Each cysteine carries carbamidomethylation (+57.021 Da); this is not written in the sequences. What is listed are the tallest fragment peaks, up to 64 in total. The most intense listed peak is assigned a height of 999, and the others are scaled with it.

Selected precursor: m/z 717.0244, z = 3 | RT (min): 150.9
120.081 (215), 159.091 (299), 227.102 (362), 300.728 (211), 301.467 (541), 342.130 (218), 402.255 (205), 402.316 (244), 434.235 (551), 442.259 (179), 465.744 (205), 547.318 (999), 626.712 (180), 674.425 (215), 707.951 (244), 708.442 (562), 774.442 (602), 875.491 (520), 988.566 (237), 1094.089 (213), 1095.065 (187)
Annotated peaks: 434.24: y4, 547.32: y5 +L, 774.44: y7 +NI, 875.49: y8 +T, 988.57: y9 +L, 227.10: PE internal, 342.13: DPE internal, 159.09: imm. W
Peptide: TATCWSLDPELTNILATSR, 0.90
Error: -0.3 ppm
Explained intensity: 53%
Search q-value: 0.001
Neutral mass: 2148.051 Da
Order not shown by the fragments: T1-E10, N13-I14, A16-R19

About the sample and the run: The sample derives from Sus scrofa domesticus. Proteins were subjected to digestion with trypsin. Spectra from Q Exactive HF, fragmentation method HCD.